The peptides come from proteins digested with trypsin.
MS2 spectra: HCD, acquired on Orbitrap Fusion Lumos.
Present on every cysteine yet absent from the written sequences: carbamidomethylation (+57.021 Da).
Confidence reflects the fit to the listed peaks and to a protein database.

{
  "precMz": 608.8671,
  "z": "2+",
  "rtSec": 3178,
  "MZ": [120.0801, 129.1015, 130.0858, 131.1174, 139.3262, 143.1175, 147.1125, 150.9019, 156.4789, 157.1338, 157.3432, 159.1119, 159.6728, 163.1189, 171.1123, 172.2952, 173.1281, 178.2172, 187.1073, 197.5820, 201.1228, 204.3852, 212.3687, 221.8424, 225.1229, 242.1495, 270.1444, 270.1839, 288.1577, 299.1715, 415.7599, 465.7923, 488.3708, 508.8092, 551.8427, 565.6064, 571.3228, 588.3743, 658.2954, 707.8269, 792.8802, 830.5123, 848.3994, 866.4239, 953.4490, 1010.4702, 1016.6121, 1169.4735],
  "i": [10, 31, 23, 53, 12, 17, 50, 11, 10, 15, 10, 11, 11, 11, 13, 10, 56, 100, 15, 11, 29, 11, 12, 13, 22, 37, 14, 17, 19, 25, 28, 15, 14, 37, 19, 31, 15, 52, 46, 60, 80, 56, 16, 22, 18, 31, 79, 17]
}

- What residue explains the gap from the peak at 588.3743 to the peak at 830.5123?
  The difference is 242.1380, which corresponds to lysine (K) with a diglycine remnant of ubiquitin, residue mass 242.1379.

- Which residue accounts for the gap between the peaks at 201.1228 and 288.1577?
  gap=87.0349; residue=serine (S); residue mass=87.0320

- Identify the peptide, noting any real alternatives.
  SLSVK[GG]AASVLK
Estimated confidence: near certain, 99%

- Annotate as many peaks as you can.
  y9	1016.6121
a2	173.1281
y7	830.5123
y6	588.3743
y1	147.1125
y9^2+	508.8092
y1-H2O	129.1015
b2	201.1228
y7^2+	415.7599
y1-NH3	130.0858
b3	288.1577
b3-H2O	270.1444

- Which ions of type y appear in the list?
  y1, y6, y7 and y9.

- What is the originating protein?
  Protein kinase C iota type (PRKCI, P41743), residues 484 to 494.

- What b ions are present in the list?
  b2 and b3.